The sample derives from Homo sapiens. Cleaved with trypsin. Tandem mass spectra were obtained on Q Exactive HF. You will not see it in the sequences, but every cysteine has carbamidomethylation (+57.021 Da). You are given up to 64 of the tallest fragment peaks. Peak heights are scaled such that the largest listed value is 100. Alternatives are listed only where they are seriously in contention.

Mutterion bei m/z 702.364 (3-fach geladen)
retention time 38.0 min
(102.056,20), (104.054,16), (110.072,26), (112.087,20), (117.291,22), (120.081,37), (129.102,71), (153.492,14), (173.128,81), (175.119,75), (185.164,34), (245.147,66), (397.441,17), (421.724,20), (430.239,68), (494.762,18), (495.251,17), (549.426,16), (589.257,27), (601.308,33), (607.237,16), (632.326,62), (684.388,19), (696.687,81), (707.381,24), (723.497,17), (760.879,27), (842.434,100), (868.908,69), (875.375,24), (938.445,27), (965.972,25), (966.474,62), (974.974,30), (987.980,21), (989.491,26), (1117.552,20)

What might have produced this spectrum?
IVRSEQEFQEQLESARR
Estimated probability: 99%

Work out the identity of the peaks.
{"imm E": 102.056, "imm R-NH3": 112.087, "imm F": 120.081, "y1": 175.119, "a2": 185.164, "y4^2": 245.147, "b7^2": 421.724, "y7^2": 430.239, "y8^2": 494.762, "b8^2": 495.251, "y5-NH3": 601.308, "y10^2": 632.326, "p-NH3^3": 696.687, "y12^2": 760.879, "b7": 842.434, "y14^2": 868.908, "y15-NH3^2": 938.445, "b16^2": 965.972, "y16-NH3^2": 987.980, "b8": 989.491, "b9": 1117.552}

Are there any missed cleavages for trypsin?
2 left uncut: after R3 and R16.